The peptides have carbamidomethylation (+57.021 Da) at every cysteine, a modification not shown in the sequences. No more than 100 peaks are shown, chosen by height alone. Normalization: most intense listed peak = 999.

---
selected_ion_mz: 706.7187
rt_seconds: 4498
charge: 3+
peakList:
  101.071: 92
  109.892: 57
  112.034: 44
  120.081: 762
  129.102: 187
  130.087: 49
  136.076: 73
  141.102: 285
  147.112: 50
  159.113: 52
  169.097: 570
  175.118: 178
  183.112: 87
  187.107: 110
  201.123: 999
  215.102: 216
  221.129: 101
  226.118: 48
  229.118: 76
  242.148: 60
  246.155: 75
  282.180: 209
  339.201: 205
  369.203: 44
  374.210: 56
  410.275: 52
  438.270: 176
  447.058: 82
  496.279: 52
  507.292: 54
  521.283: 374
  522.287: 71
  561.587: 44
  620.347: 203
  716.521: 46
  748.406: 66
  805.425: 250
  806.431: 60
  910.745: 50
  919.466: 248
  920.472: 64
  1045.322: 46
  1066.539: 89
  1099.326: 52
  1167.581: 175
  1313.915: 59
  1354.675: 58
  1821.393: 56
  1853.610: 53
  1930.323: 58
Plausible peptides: {"VDIPALGVSVTFNGQVFQAR": "99%"}
Modifications: none
Elemental formula: C96H152N26O28
Theoretical neutral mass: 2117.1269 Da
Mass error: +3.5 ppm
Explained intensity: 80%
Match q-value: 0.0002
Neutral mass: 2117.134 Da
Order taken from the database: V1-D2, I3-A5, L6-V10
What each peak is: immonium Q at 101.071; immonium F at 120.081; int. PA-CO at 141.102; int. PA at 169.097; y1 at 175.118; int. VT-H2O at 183.112; a2 at 187.107; int. VT at 201.123; b2 at 215.102; int. DI at 229.118; int. ALG at 242.148; y2 at 246.155; int. IPA at 282.180; int. PALG at 339.201; y3 at 374.210; int. PALGV at 438.270; b5 at 496.279; y4 at 521.283; y4 13C at 522.287; y5 at 620.347; y6 at 748.406; y7 at 805.425; y7 13C at 806.431; y8 at 919.466; y8 13C at 920.472; y9 at 1066.539; y10 at 1167.581

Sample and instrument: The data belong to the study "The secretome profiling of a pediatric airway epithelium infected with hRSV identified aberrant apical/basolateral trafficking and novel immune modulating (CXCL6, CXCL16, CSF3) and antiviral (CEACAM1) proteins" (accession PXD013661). This sample is of Homo sapiens origin. Recorded for this sample: material: well-differentiated pediatric bronchial epithelial cell culture secretome; time: 96 hours post-infection. Proteins were subjected to digestion with trypsin. MS2 spectra: HCD, acquired on Q Exactive.